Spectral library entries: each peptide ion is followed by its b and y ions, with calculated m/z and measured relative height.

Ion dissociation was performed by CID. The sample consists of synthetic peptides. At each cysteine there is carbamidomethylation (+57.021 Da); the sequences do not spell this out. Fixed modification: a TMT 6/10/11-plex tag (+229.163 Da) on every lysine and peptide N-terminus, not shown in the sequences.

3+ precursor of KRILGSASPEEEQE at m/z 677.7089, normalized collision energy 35
276.119	31	y2
485.352	21	b4 2+
513.863	10	b5 2+
534.204	21	y4
557.379	21	b6 2+
587.428	21	b1
592.898	103	b7 2+
636.414	432	b8 2+
663.247	31	y5
743.529	21	b2
749.461	443	b10 2+
760.300	62	y6
813.983	731	b11 2+
847.332	21	y7
856.613	10	b3
878.504	999	b12 2+
942.533	247	b13 2+

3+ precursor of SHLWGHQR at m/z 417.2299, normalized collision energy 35
175.119	240	y1
220.622	100	y3 2+
227.634	80	b2 2+
249.133	70	y4 2+
284.176	160	b3 2+
303.178	140	y2
317.202	40	b1
342.172	390	y5 2+
377.216	360	b4 2+
398.714	999	y6 2+
405.727	420	b5 2+
440.236	180	y3
454.261	939	b2
467.244	50	y7 2+
474.256	120	b6 2+
497.258	969	y4
538.285	130	b7 2+
567.345	480	b3
683.337	509	y5
753.424	30	b4
796.421	20	y6
810.446	20	b5

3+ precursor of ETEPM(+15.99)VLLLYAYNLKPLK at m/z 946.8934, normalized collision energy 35
376.276	500	y1
586.413	874	y3
589.303	250	b3
667.434	125	y7 2+
702.953	125	y8 2+
784.484	125	y9 2+
833.391	250	b5
841.026	250	y10 2+
897.568	500	y11 2+
932.460	624	b6
1045.544	250	b7
1056.755	125	y5
1125.689	250	y15 2+
1127.134	999	b15 2+
1158.628	125	b8
1170.797	125	y6
1232.202	125	b17 2+
1240.734	125	y17 2+
1333.861	250	y7
1404.898	125	y8

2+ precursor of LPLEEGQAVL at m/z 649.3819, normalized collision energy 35
343.254	333	b1
616.330	333	y6
682.434	333	b4
955.509	333	y9
996.556	333	b7
1067.593	999	b8

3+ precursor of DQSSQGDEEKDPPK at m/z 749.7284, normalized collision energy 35
345.197	20	b1
376.276	150	y1
473.328	50	y2
521.837	10	y5 2+
570.381	320	y3
586.358	10	y6 2+
650.879	40	y7 2+
685.408	10	y4
781.889	30	b10 2+
839.402	999	b11 2+
947.427	60	b7
1076.469	10	b8
1205.512	20	b9

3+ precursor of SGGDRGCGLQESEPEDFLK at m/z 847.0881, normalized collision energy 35
351.690	20	b5 2+
376.276	170	y1
460.216	10	b7 2+
488.727	30	b8 2+
489.360	190	y2
545.269	40	b9 2+
546.272	190	b4
609.298	80	b10 2+
636.428	519	y3
661.838	20	y9 2+
673.820	200	b11 2+
702.373	30	b5
717.336	140	b12 2+
751.455	130	y4
759.395	30	b6
781.857	999	b13 2+
810.920	20	y12 2+
830.383	50	b14 2+
880.498	40	y5
894.905	140	b15 2+
919.425	20	b7
952.418	509	b16 2+
976.447	40	b8
977.551	559	y6
997.496	320	y15 2+
1025.952	60	b17 2+
1082.494	110	b18 2+
1083.520	30	y17 2+
1089.531	30	b9
1106.593	30	y7
1112.031	60	y18 2+
1193.625	340	y8
1217.589	30	b10
1322.668	10	y9
1346.632	20	b11
1433.664	20	b12
1562.707	90	b13
1563.810	60	y11
1837.884	10	y14

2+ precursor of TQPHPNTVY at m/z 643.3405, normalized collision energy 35
331.218	13	b1
347.198	38	b4 2+
395.724	38	b5 2+
452.746	282	b6 2+
459.276	141	b2
503.269	295	b7 2+
552.804	563	b8 2+
556.329	13	b3
593.293	269	y5
693.388	999	b4
827.405	51	y7
904.484	13	b6

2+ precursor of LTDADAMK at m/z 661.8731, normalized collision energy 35
343.254	130	b1
376.276	240	y1
444.302	90	b2
490.750	20	y7 2+
507.316	100	y2
559.329	879	b3
578.353	999	y3
630.366	170	b4
693.380	100	y4
745.393	829	b5
764.417	719	y5
816.430	130	b6
879.444	130	y6
947.471	160	b7
980.492	320	y7

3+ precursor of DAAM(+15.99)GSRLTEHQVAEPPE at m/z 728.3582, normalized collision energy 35
245.113	40	y2
342.166	200	y3
639.321	10	b10 2+
641.314	10	y6
707.851	40	b11 2+
771.880	30	b12 2+
821.414	80	b13 2+
856.933	90	b14 2+
921.454	999	b15 2+